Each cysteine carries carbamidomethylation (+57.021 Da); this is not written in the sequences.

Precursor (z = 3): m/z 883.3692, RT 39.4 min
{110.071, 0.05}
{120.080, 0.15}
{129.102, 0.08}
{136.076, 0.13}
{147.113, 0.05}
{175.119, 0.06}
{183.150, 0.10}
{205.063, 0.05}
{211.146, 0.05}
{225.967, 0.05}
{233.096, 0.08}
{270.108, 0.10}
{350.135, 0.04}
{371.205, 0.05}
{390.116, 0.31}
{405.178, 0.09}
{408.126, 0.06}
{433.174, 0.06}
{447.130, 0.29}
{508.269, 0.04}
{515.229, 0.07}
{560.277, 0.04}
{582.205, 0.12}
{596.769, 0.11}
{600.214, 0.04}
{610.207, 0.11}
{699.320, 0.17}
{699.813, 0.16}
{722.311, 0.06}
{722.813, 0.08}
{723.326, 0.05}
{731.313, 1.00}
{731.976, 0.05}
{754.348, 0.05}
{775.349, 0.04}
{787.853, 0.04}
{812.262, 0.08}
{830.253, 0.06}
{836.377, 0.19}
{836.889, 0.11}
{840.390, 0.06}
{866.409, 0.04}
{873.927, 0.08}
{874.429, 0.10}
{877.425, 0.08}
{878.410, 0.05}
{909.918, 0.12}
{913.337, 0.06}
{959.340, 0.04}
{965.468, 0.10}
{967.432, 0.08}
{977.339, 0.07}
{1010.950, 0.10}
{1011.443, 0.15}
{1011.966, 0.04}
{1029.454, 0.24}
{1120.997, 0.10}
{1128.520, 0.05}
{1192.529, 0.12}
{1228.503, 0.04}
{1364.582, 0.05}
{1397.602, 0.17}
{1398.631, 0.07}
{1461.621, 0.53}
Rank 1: EMM[Oxidation]GYSDFPIPGDYPNYM[Oxidation]HHSK
Confidence: 0.75
Could also be: EM[Oxidation]MGYSDFPIPGDYPNYM[Oxidation]HHSK, probability 0.25
The doubt is over which residue is modified.
Observed mass: 2647.086 Da
Fragment matches (first sequence):
147.113 → y1+
371.205 → y3+
508.269 → y4+
1029.454 → y8+
515.229 → y8++
1192.529 → y9+
596.769 → y9++
1364.582 → y11+
1461.621 → y12+
731.313 → y12++
787.853 → y13++
836.377 → y14++
909.918 → y15++
967.432 → y16++
1010.950 → y17++
1120.997 → y19++
408.126 → b3+
830.253 → b7+
977.339 → b8+
129.102 → y1-H2O+
1011.443 → y8-H2O+
1128.520 → y9-CH4SO+
699.320 → y12-CH4SO++
722.311 → y12-H2O++
722.813 → y12-NH3++
390.116 → b3-H2O+
447.130 → b4-H2O+
610.207 → b5-H2O+
812.262 → b7-H2O+
913.337 → b8-CH4SO+
959.340 → b8-H2O+
233.096 → a2+
183.150 → int(PI-CO)
205.063 → int(M[Oxidation]G)
211.146 → int(PI)
270.108 → int(PGD)
350.135 → int(SDF)
433.174 → int(PGDY)
110.071 → H immonium
120.080 → F immonium
136.076 → Y immonium

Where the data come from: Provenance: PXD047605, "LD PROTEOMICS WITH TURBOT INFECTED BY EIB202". The sample was taken from Scophthalmus maximus. Conditions of this sample: material: liver lipid droplets; time: 48 hours post-injection; treatment: PBS injection (control). Enzyme: trypsin. Instrument = Q Exactive HF; fragmentation = HCD.